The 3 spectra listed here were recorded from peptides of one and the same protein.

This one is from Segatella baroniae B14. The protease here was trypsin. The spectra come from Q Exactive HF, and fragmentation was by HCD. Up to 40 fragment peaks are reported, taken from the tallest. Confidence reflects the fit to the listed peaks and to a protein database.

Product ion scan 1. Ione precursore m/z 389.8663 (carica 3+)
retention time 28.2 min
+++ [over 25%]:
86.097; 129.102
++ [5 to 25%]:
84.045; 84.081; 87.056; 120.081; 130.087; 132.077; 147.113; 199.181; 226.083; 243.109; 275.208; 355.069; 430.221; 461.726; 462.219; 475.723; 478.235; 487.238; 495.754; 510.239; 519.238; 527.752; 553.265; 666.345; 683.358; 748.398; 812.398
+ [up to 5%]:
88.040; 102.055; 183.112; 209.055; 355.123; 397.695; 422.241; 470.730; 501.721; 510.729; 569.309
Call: INQENFM(ox)KK, high
Peaks accounted for: imm(E-H2O) (84.045), imm(K-NH3) (84.081), imm(L/I) (86.097), imm(N) (87.056), imm(E) (102.055), imm(F) (120.081), y1-H2O (129.102), y1-NH3 (130.087), y1 (147.113), int NQ (243.109), y2 (275.208), y6-H2O^2+ (397.695), y3 (422.241), y7-H2O^2+ (461.726), y7-NH3^2+ (462.219), y7^2+ (470.730), y8-CH4SO^2+ (495.754), y8-NH3^2+ (519.238), y8^2+ (527.752), y4 (569.309), y5 (683.358), y6-CH4SO (748.398), y6 (812.398)

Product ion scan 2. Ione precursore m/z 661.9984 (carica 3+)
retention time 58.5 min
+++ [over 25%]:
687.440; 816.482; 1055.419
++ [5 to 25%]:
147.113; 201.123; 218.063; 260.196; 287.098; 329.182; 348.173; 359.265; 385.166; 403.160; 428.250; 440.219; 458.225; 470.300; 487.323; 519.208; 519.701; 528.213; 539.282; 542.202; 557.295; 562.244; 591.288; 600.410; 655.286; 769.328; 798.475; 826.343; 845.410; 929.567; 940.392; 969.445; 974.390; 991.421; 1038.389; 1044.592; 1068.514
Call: AGM(ox)HELNGNDIESIQVLK, high
Peaks accounted for: y1 (147.113), int SI (201.123), y2 (260.196), int GND (287.098), int SIQ (329.182), y3 (359.265), b7^2+ (385.166), int SIQV (428.250), int ESIQ (458.225), y4-NH3 (470.300), y4 (487.323), b10-H2O^2+ (519.208), b10-NH3^2+ (519.701), b10^2+ (528.213), b5 (542.202), b6-CH4SO (591.288), y5 (600.410), b6 (655.286), y6 (687.440), b7 (769.328), y7-H2O (798.475), y7 (816.482), b8 (826.343), y8 (929.567), b9 (940.392), b10-CH4SO (991.421), b10-NH3 (1038.389), y9 (1044.592), b10 (1055.419)

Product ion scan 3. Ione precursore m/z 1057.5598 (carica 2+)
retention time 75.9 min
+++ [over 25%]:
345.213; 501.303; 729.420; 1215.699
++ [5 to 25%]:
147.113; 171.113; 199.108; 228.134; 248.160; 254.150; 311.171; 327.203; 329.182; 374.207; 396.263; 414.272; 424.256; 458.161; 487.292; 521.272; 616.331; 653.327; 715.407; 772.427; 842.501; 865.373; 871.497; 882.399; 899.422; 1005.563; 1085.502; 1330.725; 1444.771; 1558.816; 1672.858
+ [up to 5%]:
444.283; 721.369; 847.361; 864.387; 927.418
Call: GIGTLNNNDPLYIIDGVPTK, high
Peaks accounted for: y1 (147.113), b2 (171.113), int PT (199.108), b3 (228.134), y2 (248.160), int GVP (254.150), b4-H2O (311.171), y3-H2O (327.203), b4 (329.182), y3 (345.213), int PLY (374.207), b5-H2O (424.256), y4 (444.283), int NNND (458.161), int PLYI (487.292), y5 (501.303), y6 (616.331), b7-NH3 (653.327), int PLYIID (715.407), y7 (729.420), y8 (842.501), b9-NH3 (882.399), b9 (899.422), y9 (1005.563), y11 (1215.699), y12 (1330.725), y13 (1444.771), y14 (1558.816), y15 (1672.858)

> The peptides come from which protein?
TonB-dependent outer membrane receptor (PBR_2400, D8DUK7).

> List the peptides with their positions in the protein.
GIGTLNNNDPLYIIDGVPTK (152-171), AGMHELNGNDIESIQVLK (172-189), INQENFMKK (610-618).

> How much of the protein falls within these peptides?
5% (47 of 1023 residues).